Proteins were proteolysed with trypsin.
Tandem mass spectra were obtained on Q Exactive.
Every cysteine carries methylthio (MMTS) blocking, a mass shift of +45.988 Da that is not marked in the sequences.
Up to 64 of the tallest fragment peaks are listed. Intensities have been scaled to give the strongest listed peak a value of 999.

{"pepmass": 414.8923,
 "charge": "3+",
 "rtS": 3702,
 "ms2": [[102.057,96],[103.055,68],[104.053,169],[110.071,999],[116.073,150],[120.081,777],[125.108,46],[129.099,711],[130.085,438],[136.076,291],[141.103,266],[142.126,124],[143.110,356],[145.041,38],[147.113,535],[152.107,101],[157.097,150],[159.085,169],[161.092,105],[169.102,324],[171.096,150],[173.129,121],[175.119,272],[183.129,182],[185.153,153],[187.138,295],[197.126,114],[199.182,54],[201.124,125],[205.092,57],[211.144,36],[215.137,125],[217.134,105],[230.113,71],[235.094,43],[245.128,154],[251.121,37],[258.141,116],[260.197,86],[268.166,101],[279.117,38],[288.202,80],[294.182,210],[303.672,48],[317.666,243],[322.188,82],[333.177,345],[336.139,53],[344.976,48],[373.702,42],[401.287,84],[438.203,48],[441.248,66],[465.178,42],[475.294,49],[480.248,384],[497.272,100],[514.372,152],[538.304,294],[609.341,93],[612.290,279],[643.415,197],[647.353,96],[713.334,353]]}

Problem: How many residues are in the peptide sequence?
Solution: 11 residues long.

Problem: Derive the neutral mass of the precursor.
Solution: 1241.655 Da, found by subtracting 1.00728 from the m/z and multiplying the difference by 3.

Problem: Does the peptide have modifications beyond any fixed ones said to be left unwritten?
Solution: No modification to report.

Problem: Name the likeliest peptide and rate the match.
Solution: PAVTQHAPFFK
How sure: 0.99

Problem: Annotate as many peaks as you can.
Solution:
ion	m/z
H immonium	110.071
F immonium	120.081
y1	147.113
y1-17	130.085
b5-17	480.248
y4	538.304
a2	141.103
b6^2	317.666
y2	294.182
b3	268.166
b5	497.272
y5	609.341
y3	441.248
y6^2	373.702

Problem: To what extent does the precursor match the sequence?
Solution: Theory gives m/z 414.8925; the error is then -0.5 ppm.